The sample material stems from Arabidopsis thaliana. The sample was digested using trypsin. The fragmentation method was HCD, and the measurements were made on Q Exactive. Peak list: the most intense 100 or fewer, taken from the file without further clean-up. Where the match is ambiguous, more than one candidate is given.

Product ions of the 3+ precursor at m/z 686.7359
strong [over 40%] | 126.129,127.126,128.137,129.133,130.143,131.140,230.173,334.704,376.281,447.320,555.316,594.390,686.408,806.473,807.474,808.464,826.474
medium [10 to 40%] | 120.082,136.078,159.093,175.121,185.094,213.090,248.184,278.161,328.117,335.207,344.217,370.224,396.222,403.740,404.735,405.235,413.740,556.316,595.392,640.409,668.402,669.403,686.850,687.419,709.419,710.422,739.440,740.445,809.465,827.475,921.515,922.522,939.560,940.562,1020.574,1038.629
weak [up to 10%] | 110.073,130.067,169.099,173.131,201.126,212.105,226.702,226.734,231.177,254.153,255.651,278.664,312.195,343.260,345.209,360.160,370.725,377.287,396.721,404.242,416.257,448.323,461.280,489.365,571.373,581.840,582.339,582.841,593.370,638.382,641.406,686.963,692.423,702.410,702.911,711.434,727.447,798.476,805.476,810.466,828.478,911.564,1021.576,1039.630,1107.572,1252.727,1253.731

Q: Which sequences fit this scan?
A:
  (+229.16)-NPNLASLVVDPDFAK(+229.16), 99%

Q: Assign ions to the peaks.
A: 120.082: imm(F); 126.129: tag reporter; 127.126: tag reporter; 128.137: tag reporter; 129.133: tag reporter; 130.143: tag reporter; 131.140: tag reporter; 173.131: internal SL-CO; 185.094: internal DP-CO; 201.126: internal SL; 212.105: internal PN; 213.090: internal DP; 230.173: intact tag; 231.177: intact tag M+1; 328.117: internal DPD; 344.217: b1+; 360.160: internal PDF; 376.281: y1+; 377.287: y1+ M+1; 403.740: y5++; 404.242: y5++ M+1; 447.320: y2+; 448.323: y2+ M+1; 555.316: b3+; 556.316: b3+ M+1; 594.390: y3+; 595.392: y3+ M+1; 640.409: a4+; 641.406: a4+ M+1; 668.402: b4+; 669.403: b4+ M+1; 709.419: y4+; 710.422: y4+ M+1; 711.434: y4+ M+2; 739.440: b5+; 740.445: b5+ M+1; 798.476: a6+; 806.473: y5+; 807.474: y5+ M+1; 808.464: b6-H2O+; 809.465: b6-H2O+ M+1; 810.466: b6-H2O+ M+2; 826.474: b6+; 827.475: b6+ M+1; 828.478: b6+ M+2; 911.564: a7+; 939.560: b7+; 940.562: b7+ M+1; 1020.574: y7+; 1021.576: y7+ M+1; 1038.629: b8+; 1039.630: b8+ M+1; 1252.727: b10+; 1253.731: b10+ M+1

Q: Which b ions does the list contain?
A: b1, b3, b4, b5, b6, b7, b8 and b10.

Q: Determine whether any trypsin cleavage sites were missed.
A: Missed sites: 0.